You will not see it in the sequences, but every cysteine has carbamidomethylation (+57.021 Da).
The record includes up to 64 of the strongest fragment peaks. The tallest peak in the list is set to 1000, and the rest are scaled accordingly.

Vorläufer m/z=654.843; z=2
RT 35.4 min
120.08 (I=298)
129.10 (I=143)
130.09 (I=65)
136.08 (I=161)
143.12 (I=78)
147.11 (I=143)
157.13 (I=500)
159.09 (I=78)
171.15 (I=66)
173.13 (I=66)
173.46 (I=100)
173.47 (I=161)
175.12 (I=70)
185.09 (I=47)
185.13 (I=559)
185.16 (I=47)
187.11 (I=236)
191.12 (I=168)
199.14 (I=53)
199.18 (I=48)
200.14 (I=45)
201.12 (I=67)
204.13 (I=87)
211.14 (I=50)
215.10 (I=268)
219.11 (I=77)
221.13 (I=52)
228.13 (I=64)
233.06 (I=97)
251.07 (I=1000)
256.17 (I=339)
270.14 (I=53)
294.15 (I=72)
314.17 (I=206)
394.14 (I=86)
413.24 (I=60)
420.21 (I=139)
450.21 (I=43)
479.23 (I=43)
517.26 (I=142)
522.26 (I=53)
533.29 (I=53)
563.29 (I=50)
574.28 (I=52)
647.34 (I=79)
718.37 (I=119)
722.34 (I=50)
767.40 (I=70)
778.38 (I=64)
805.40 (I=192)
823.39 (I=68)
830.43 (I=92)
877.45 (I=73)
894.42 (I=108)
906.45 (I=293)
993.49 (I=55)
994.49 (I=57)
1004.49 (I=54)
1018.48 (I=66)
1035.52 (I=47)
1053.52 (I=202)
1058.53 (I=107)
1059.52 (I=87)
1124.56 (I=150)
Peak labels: y1 = 147.11, y2 = 204.13, y4 = 420.21, y5 = 533.29, y6 = 647.34, y7 = 718.37, y8 = 805.40, y9 = 906.45, y10 = 1053.52, y11 = 1124.56, b2 = 185.13, b3 = 256.17, y1-H2O = 129.10, y1-NH3 = 130.09, y2-NH3 = 187.11, a2 = 157.13, internal IS-CO = 173.13, internal AF-CO = 191.12, internal NI-CO = 200.14, internal IS = 201.12, internal AF = 219.11, internal NI = 228.13, immonium F = 120.08
Proposed sequence: ALAFTSANISEGK
How sure: high
Formula: C57H93N15O20
Calculated mass: 1307.6721 Da
Matched intensity: 49%
Backbone bonds with an ion: 10 of 12
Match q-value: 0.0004
Observed mass: 1307.671 Da
Stretches of unproven order: A1-L2, S10-E11

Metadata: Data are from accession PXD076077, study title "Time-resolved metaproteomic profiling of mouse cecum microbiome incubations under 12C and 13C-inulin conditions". Mouse cecal microbial communities were incubated anaerobically in diluted medium with inulin, either unlabeled or uniformly 13C-labeled, to trace substrate assimilation into proteins by proteomic stable isotope probing. Samples were taken over a 24-hour time course (0–24 h) with biological replicates and analysed by label-free metaproteomics. Protein cleavage by trypsin. Fragmentation: HCD; instrument: Orbitrap Fusion.